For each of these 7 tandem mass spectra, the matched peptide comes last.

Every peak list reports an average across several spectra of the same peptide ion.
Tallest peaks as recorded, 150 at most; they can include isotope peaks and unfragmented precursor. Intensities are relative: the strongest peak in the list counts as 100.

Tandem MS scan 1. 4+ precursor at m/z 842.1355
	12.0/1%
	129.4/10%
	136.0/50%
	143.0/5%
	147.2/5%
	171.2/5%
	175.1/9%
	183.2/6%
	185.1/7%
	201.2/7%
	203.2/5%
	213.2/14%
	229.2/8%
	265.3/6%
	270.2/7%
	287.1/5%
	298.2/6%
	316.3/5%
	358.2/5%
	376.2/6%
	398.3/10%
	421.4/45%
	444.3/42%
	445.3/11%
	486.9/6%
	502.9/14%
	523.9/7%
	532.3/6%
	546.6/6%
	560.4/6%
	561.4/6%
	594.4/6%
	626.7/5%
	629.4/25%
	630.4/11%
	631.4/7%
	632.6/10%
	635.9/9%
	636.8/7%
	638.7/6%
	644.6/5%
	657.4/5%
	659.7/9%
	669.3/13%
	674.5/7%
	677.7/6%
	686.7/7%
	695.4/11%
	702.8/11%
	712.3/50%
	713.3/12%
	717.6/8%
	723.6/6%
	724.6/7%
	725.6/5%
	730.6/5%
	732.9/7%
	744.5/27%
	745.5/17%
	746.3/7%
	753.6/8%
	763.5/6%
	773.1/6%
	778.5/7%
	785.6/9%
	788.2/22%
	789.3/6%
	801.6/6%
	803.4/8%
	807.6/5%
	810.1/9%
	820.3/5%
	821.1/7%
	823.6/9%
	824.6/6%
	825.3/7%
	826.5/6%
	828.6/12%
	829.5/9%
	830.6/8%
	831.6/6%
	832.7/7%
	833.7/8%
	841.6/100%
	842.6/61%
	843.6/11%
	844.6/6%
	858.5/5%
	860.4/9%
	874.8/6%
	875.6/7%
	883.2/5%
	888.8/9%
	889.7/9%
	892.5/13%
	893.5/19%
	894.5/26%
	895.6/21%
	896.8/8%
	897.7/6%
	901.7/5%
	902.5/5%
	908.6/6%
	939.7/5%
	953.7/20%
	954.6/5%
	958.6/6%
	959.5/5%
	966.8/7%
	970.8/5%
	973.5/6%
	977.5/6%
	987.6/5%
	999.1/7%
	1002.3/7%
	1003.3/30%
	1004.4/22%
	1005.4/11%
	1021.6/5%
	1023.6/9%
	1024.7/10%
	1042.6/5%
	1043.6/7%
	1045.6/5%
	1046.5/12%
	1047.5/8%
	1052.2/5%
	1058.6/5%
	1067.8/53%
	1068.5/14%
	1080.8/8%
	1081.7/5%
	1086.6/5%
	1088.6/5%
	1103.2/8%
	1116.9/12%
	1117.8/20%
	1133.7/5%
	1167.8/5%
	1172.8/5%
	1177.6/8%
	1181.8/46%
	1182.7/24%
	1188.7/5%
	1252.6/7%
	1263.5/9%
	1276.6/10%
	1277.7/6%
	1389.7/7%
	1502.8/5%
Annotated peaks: 136.0 imm(Y), 147.2 y1+, 203.2 b2+, 421.4 y8++, 444.3 y4+, 445.3 y4+ 13C, 523.9 b9++, 560.4 b5+, 629.4 y6+, 630.4 y6+ 13C, 674.5 b6+, 695.4 b12++, 712.3 b18+++, 744.5 y7+, 745.5 y7+ 13C, 788.2 b20+++, 803.4 b7+, 953.7 b16++, 1003.3 b17++, 1045.6 y18++, 1046.5 b9+, 1047.5 b9+ 13C, 1067.8 b18++, 1133.7 y10+, 1177.6 b10+, 1181.8 b20++, 1276.6 b11+, 1277.7 b11+ 13C, 1389.7 b12+, 1502.8 b13+
Candidates:
* MAYGHNEQDMVLLHHEVEVEYPDGQPAEK (confidence 99%)
Calculated monoisotopic mass: 3364.5129 Da
Cleavages seen: 19 of 28

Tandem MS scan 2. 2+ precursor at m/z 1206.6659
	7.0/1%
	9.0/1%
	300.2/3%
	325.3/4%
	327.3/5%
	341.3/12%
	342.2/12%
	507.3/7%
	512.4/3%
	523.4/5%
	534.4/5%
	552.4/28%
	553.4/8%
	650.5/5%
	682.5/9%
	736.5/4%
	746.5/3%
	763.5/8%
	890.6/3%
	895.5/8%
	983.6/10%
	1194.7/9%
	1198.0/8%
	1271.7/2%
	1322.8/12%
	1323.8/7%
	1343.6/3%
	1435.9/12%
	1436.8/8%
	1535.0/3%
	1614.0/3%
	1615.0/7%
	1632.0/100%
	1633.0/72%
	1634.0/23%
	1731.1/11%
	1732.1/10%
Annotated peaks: 341.3 b3+, 512.4 b5+, 552.4 b6-NH3+, 553.4 b6-NH3+ 13C, 682.5 b7+, 763.5 b8-H2O+, 895.5 y8+, 1194.7 y11+, 1198.0 p-H2O++, 1322.8 y12+, 1323.8 y12+ 13C, 1435.9 y13+, 1436.8 y13+ 13C, 1535.0 y14+, 1614.0 y15-H2O+, 1615.0 y15-NH3+, 1632.0 y15+, 1633.0 y15+ 13C, 1731.1 y16+, 1732.1 y16+ 13C
Candidates:
* QLVNGGLVPVIQIVSFGSDLSNR (confidence 90%)
Calculated monoisotopic mass: 2411.3173 Da
Cleavages seen: 9 of 22

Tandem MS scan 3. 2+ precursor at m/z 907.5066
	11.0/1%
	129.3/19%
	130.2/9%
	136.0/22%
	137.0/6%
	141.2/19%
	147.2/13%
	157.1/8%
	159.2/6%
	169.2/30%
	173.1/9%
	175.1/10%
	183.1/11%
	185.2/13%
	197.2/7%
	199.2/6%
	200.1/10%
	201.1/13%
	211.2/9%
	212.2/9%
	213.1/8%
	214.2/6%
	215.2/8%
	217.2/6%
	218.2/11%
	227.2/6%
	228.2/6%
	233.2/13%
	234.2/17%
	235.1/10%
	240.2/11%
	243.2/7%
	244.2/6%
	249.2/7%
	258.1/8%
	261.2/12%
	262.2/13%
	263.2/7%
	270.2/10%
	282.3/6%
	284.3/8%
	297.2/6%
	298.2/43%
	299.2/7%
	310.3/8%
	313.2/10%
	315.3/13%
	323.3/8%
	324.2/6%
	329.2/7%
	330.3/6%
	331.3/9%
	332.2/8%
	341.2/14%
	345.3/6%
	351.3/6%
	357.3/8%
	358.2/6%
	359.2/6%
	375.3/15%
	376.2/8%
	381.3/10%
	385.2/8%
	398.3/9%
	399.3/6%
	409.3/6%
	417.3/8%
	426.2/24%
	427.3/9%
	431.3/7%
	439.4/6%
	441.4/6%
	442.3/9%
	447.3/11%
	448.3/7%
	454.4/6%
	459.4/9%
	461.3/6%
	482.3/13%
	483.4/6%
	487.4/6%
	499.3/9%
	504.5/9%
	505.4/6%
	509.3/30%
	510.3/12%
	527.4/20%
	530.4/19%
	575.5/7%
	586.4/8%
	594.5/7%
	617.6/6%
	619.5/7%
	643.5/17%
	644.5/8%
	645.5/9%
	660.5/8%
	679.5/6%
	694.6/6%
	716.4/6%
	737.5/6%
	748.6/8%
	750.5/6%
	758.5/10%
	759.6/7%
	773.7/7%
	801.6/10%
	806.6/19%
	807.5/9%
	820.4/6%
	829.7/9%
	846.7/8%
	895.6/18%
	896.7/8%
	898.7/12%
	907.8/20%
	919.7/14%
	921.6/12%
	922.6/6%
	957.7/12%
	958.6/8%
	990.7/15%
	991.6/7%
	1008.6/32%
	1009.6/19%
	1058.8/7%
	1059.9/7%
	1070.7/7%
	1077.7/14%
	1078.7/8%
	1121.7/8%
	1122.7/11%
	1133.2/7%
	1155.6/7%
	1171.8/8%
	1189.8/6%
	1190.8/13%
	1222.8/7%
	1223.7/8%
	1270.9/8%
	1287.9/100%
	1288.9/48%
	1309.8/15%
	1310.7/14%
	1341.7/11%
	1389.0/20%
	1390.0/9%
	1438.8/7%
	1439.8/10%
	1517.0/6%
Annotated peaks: 141.2 a2+, 147.2 y1+, 169.2 b2+, 200.1 y2-H2O+, 218.2 y2+, 270.2 a3+, 298.2 b3+, 331.3 y3+, 398.3 a4+, 409.3 b4-NH3+, 426.2 b4+, 427.3 b4+ 13C, 441.4 y4-H2O+, 459.4 y4+, 499.3 a5+, 509.3 b5-H2O+, 527.4 b5+, 530.4 y5+, 643.5 y6+, 737.5 b7+, 806.6 y7+, 895.6 b9+, 896.7 b9+ 13C, 898.7 p-H2O++, 919.7 y8+, 990.7 y9+ or b10-H2O+, 1008.6 b10+, 1009.6 b10+ 13C, 1077.7 y10+, 1078.7 y10+ 13C, 1171.8 b11+, 1190.8 y11+, 1270.9 y12-NH3+, 1287.9 y12+, 1288.9 y12+ 13C, 1389.0 y13+, 1390.0 y13+ 13C, 1517.0 y14+
Candidates:
* PAEQTPLSALYLAQLAK (confidence 99%)
Calculated monoisotopic mass: 1812.9985 Da
Cleavages seen: 14 of 16

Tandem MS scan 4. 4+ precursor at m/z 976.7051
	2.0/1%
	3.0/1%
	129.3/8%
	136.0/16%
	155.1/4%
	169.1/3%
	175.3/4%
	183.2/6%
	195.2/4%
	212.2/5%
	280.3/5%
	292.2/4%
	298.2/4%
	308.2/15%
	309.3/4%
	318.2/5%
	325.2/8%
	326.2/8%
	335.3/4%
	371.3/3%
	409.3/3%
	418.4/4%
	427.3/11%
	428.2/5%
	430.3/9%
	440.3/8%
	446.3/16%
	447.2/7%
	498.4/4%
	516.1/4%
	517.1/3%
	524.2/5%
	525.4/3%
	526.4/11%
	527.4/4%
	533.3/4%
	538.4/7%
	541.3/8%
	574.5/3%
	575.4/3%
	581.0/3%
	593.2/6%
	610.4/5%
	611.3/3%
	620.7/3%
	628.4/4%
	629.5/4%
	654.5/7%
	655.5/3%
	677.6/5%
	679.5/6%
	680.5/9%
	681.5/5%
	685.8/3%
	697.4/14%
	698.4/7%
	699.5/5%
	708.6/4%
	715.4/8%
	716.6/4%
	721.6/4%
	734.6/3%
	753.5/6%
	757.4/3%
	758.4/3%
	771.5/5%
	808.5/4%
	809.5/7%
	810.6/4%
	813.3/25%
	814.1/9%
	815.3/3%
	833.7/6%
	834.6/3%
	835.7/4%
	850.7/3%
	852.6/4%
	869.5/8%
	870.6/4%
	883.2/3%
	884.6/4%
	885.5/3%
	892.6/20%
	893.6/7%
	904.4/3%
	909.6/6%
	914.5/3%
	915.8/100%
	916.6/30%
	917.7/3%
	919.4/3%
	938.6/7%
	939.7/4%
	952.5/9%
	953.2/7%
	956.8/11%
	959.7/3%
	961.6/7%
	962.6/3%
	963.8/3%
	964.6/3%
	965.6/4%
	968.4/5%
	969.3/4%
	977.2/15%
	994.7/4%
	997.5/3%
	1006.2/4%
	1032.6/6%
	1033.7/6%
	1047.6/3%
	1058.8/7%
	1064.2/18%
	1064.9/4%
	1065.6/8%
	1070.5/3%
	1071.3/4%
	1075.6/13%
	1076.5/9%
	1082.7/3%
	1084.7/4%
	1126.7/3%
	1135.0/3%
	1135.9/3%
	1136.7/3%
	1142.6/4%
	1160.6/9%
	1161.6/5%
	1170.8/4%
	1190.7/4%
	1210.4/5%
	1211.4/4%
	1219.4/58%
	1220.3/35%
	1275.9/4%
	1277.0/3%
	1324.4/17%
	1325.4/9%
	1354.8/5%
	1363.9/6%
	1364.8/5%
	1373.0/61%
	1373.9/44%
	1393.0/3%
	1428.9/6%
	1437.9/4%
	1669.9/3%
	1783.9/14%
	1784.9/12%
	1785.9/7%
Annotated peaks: 136.0 imm(Y), 175.3 y1+, 212.2 b2+, 308.2 b3-NH3+, 325.2 b3+, 430.3 y4+, 440.3 b4+, 541.3 b5+, 628.4 b6+, 680.5 y6+, 681.5 y6+ 13C, 697.4 b7-H2O+, 715.4 b7+, 716.6 b7+ 13C, 809.5 y7+, 810.6 y7+ 13C, 813.3 y21+++, 869.5 b9+, 870.6 b9+ 13C, 892.6 y15++, 915.8 y24+++, 952.5 y25-H2O+++ or y25-NH3+++, 956.8 y16++, 1006.2 y17++, 1032.6 b10+, 1064.2 y28+++, 1075.6 y9+, 1076.5 y9+ 13C, 1142.6 b11-H2O+, 1160.6 b11+, 1161.6 b11+ 13C, 1190.7 y10+, 1219.4 y21++, 1324.4 y23++, 1354.8 b13+, 1373.0 y24++, 1783.9 y15+, 1784.9 y15+ 13C
Candidates:
* NPLDTSSPGYQPPIPAEEVKPAFDYDHEESYPTGR (confidence 99%)
Calculated monoisotopic mass: 3902.7911 Da
Cleavages seen: 21 of 34

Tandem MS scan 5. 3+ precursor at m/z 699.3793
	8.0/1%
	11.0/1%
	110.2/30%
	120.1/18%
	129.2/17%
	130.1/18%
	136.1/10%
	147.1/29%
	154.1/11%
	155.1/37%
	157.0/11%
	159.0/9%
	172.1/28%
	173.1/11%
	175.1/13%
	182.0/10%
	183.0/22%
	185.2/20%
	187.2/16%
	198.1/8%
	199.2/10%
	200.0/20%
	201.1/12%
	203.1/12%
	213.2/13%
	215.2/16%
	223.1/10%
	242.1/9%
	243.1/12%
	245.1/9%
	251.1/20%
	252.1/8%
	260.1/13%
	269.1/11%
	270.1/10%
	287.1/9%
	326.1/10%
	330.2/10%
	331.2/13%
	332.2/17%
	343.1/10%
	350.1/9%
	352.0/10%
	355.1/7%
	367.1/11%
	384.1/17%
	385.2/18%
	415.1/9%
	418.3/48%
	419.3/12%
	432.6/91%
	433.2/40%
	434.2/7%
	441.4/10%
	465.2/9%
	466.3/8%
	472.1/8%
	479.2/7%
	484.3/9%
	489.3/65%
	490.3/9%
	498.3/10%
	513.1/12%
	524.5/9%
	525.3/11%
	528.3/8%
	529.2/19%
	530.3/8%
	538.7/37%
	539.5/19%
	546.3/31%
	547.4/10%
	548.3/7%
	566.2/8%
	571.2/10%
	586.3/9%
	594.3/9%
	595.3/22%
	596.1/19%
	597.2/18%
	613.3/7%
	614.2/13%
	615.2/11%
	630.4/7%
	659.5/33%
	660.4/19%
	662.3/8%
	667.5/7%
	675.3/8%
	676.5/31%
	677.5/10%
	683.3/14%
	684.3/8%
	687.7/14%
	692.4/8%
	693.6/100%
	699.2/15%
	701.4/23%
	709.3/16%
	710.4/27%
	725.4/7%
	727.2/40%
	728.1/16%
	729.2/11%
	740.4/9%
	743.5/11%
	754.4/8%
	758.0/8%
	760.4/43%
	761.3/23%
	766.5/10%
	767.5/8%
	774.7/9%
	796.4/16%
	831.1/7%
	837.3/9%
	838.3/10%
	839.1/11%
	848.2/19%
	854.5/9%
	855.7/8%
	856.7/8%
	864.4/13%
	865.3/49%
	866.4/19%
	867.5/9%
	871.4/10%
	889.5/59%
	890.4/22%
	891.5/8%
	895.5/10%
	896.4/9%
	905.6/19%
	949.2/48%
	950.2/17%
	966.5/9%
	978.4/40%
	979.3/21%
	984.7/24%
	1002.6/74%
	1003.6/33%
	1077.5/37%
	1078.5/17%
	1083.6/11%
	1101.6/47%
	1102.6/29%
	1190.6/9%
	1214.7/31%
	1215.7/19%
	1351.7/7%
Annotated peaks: 110.2 imm(H), 130.1 y1-NH3+, 147.1 y1+, 172.1 a2+, 182.0 b2-H2O+, 183.0 b2-NH3+, 200.0 b2+, 260.1 y2+, 287.1 b3+, 331.2 y3+, 384.1 b4-H2O+, 385.2 b4-NH3+, 418.3 y4+, 419.3 y4+ 13C, 489.3 y13+++ or b9-H2O++, 498.3 b9++, 528.3 y5-H2O+, 546.3 y5+, 547.4 y5+ 13C, 614.2 b6-H2O+, 659.5 y6+, 667.5 y12-H2O++, 676.5 y12++, 693.6 p-H2O+++, 760.4 y7+, 761.3 y7+ 13C, 831.1 b15-H2O++, 848.2 y15++, 864.4 b8-H2O+, 871.4 y8-H2O+, 889.5 y8+, 890.4 y8+ 13C, 905.6 y16++, 949.2 y17++, 984.7 y18++, 1002.6 y9+, 1003.6 y9+ 13C, 1101.6 y10+, 1102.6 y10+ 13C, 1214.7 y11+, 1215.7 y11+ 13C, 1351.7 y12+
Candidates:
* QASDETLHLVLETLQSAIK (confidence 99%)
Calculated monoisotopic mass: 2095.1161 Da
Cleavages seen: 16 of 18

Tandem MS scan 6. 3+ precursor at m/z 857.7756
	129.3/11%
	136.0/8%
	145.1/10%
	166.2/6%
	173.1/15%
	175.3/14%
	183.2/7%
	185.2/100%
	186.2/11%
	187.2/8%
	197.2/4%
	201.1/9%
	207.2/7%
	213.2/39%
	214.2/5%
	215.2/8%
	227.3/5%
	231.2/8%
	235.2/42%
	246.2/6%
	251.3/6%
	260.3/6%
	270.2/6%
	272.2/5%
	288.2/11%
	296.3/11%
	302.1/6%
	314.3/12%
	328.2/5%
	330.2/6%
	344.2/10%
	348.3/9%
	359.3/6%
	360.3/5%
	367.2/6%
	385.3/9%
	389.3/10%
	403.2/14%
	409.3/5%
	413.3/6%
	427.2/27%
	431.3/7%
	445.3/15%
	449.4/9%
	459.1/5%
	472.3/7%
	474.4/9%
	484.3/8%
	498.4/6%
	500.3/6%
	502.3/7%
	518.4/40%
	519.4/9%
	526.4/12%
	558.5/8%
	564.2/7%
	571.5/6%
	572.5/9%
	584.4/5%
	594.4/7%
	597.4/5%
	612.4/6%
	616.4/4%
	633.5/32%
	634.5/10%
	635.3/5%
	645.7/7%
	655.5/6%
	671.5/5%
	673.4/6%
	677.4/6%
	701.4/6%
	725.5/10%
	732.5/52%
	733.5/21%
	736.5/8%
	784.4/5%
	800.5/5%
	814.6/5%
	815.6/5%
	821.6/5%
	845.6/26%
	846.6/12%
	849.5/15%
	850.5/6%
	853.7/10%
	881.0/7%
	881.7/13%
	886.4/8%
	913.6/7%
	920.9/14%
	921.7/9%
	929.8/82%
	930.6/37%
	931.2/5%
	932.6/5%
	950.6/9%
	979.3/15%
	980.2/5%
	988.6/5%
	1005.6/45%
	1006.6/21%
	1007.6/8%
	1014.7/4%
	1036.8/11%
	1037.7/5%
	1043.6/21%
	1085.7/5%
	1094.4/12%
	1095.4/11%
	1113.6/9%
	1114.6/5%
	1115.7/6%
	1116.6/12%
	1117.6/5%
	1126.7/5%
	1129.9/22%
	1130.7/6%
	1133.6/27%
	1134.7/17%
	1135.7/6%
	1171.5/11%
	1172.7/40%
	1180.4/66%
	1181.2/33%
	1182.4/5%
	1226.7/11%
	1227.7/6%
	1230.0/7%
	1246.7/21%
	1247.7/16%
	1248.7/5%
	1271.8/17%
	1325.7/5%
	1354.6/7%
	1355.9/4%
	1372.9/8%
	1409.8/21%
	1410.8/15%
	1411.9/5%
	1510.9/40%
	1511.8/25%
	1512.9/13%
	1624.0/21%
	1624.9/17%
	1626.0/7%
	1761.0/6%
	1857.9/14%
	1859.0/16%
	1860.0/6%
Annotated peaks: 175.3 y1+, 185.2 a2+, 213.2 b2+, 288.2 y2+, 296.3 b3-H2O+, 314.3 b3+, 385.3 b4+, 389.3 y3+, 472.3 a5+, 518.4 y4+, 519.4 y4+ 13C, 597.4 b6-H2O+, 616.4 y5-NH3+, 633.5 y5+, 634.5 y5+ 13C, 732.5 y6+, 733.5 y6+ 13C, 845.6 y7+, 846.6 y7+ 13C, 881.0 y14++, 920.9 b16++ or y15-H2O++, 929.8 y15++, 930.6 b9-H2O+, 979.3 y16++, 988.6 y8-NH3+, 1005.6 y8+, 1006.6 y8+ 13C, 1036.8 y17++, 1043.6 b10-H2O+, 1094.4 y18++, 1115.7 y9-H2O+, 1116.6 y9-NH3+, 1117.6 y9-NH3+ 13C, 1129.9 y19++, 1133.6 y9+, 1134.7 y9+ 13C, 1180.4 y20++, 1246.7 y10+, 1247.7 y10+ 13C, 1325.7 b12+, 1409.8 y11+, 1410.8 y11+ 13C, 1510.9 y12+, 1511.8 y12+ 13C, 1624.0 y13+, 1624.9 y13+ 13C, 1761.0 y14+, 1857.9 y15+, 1859.0 y15+ 13C
Candidates:
* LVTADDVPHLTYLQC(cam)IVDETLR (confidence 99%)
Calculated monoisotopic mass: 2570.3050 Da
Cleavages seen: 20 of 21

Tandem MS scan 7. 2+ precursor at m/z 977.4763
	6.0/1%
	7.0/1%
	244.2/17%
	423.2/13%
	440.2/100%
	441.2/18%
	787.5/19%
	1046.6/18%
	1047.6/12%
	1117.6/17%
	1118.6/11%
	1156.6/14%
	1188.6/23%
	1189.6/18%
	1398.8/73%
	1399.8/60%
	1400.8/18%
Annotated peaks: 244.2 y2+, 440.2 b4-NH3+, 441.2 b4-NH3+ 13C, 787.5 y6+, 1046.6 y9+, 1047.6 y9+ 13C, 1117.6 y10+, 1118.6 y10+ 13C, 1188.6 y11+, 1189.6 y11+ 13C, 1398.8 y13+, 1399.8 y13+ 13C
Candidates:
* QVNDVPIAASGDGWYHPK (confidence 90%)
Calculated monoisotopic mass: 1952.9381 Da
Cleavages seen: 6 of 17

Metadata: The sample was taken from Zea mays. Fragmentation type: HCD. The fragment scans are low resolution (about ±0.5 m/z).